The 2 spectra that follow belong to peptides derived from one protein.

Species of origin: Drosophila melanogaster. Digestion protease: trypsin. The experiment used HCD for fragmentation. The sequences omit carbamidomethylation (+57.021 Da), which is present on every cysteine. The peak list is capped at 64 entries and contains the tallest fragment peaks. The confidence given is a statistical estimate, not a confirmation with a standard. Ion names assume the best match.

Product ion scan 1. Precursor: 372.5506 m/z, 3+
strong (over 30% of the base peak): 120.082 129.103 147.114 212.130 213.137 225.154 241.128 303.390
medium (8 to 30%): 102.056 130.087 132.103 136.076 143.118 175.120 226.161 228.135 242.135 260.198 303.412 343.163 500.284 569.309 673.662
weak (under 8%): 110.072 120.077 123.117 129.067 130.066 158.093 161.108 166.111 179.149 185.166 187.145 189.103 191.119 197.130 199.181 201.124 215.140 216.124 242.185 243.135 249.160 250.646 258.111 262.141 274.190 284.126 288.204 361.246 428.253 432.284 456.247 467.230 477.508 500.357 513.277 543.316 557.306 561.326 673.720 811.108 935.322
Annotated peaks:
imm(E)	102.056
y1-18	129.103
y1-17	130.087
y1	147.114
b2	228.135
y2-18	242.185
y2	260.198
b3	343.163
y3	361.246
a4	428.253
y4	432.284
b4	456.247
y5-18	543.316
y5	561.326
Putative peptide: VQDLVEATLK - 99%

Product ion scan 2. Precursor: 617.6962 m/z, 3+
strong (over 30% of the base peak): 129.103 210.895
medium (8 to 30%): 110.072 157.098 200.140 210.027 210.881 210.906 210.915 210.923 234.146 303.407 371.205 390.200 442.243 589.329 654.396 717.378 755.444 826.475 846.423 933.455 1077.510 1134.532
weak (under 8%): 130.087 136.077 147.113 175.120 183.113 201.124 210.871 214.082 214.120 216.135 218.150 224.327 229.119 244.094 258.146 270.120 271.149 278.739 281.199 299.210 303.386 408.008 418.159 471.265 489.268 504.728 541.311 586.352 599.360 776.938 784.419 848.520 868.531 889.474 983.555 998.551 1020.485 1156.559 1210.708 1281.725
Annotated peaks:
imm(H)	110.072
y1-18	129.103
y1-17	130.087
y1	147.113
b2-17	183.113
b2	200.140
y2-18	216.135
y2	234.146
b3-18	281.199
b3	299.210
y3	371.205
y4	442.243
y5	541.311
b5	586.352
y6	654.396
y7	755.444
y14^2	776.938
y15^2	826.475
b9	983.555
Putative peptide: AKVMRPGKDITLVAHSK - 99%

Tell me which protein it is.
Pyruvate dehydrogenase E1 component subunit beta, mitochondrial (Pdhb, Q7K5K3).

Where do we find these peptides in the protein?
AKVMRPGKDITLVAHSK (224-240), VQDLVEATLK (342-351).

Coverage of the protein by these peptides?
7% of the protein: 27 of 365 residues.